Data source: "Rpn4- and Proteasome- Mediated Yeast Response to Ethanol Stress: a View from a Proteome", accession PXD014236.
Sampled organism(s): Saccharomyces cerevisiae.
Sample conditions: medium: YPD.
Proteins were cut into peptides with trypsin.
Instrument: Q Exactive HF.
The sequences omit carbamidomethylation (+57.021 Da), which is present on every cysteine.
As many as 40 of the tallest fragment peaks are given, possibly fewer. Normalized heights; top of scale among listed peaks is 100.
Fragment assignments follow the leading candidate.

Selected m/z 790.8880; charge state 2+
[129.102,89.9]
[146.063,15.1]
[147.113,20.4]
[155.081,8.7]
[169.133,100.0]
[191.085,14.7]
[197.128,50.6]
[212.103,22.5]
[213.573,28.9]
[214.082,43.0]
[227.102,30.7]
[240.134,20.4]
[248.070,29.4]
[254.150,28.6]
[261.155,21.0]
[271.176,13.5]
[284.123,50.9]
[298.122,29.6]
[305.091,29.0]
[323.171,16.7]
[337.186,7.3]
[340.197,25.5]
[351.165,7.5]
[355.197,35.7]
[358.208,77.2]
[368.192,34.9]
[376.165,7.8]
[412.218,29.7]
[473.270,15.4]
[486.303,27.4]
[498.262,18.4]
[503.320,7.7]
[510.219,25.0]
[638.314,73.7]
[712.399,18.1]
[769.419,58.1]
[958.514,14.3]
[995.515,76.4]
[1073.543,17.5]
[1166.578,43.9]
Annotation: 147.113 = y1 +K, 261.155 = y2 +N, 358.208 = y3 +P, 486.303 = y4 +K, 712.399 = y6 +PE, 769.419 = y7 +G, 995.515 = y9 +PE, 498.262 = y9(2+), 1166.578 = y11 +GN, 129.102 = y1-H2O, 340.197 = y3-H2O, 298.122 = b3-H2O, 191.085 = a2, 254.150 = int PVG, 284.123 = int PEG, 337.186 = int PEK-H2O, 355.197 = int PEK, 368.192 = int PVGN, 412.218 = int GPEK, 510.219 = int PEGPE, 638.314 = int PEGPEK
Candidate sequences: {"MSPVGNPEGPEKPNK": 0.99}
Elemental formula: C67H109N19O23S | Calculated monoisotopic mass: 1579.7664 Da | Precursor error: -3.2 ppm | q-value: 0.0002 | Taxon: Saccharomyces cerevisiae | Precursor neutral mass: 1579.761 Da | Order taken from the database: M1-V4, G5-N6, P7-E8, P10-E11